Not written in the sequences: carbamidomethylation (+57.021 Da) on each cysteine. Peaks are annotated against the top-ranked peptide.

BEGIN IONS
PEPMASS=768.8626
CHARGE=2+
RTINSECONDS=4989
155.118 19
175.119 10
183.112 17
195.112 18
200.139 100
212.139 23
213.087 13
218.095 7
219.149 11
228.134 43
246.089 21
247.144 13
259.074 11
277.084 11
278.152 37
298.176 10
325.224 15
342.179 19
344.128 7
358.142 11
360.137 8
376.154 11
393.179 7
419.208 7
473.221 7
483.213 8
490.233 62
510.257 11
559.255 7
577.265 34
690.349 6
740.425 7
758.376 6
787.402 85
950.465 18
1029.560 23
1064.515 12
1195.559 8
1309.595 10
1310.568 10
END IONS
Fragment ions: [(278.15, "y2+ +MK"), (393.18, "y3+ +D"), (490.23, "y4+ +P"), (577.27, "y5+ +S"), (690.35, "y6+ +L"), (787.40, "y7+ +P"), (950.47, "y8+ +Y"), (1064.52, "y9+ +N"), (1195.56, "y10+ +M"), (1309.60, "y11+ +N"), (228.13, "b2+ +NI"), (342.18, "b3+ +N"), (473.22, "b4+ +M"), (376.15, "y3-NH3+"), (559.26, "y5-H2O+"), (200.14, "a2+"), (213.09, "int PD"), (218.10, "int NM-CO"), (246.09, "int NM"), (298.18, "int PLS"), (344.13, "int PDM"), (510.26, "int PLSPD")]
Match: NINMNYPLSPDMK
Conf.: 0.99
Modifications: none
Monoisotopic mass: 1535.7112 Da
Intensity explained: 70%
Bonds covered: 10 of 12
Species: Cupriavidus metallidurans
Order not shown by the fragments: N1-I2, M12-K13

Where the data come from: Organism of origin: Cupriavidus metallidurans CH34. Cupriavidus metallidurans CH34 and its plasmid-free derivative AE104 were challenged with a toxic metal mix or starved of metals with EDTA and compared with untreated controls. Label-free bottom-up proteomics measured the proteome changes after 3 hours (1.5 cell duplications), in soluble and membrane fractions. Conditions of this sample: medium: Tris-buffered mineral salt medium with sodium gluconate. Digestion enzyme: trypsin. Peptides were fragmented with HCD and the spectra were recorded on Orbitrap Exploris 480.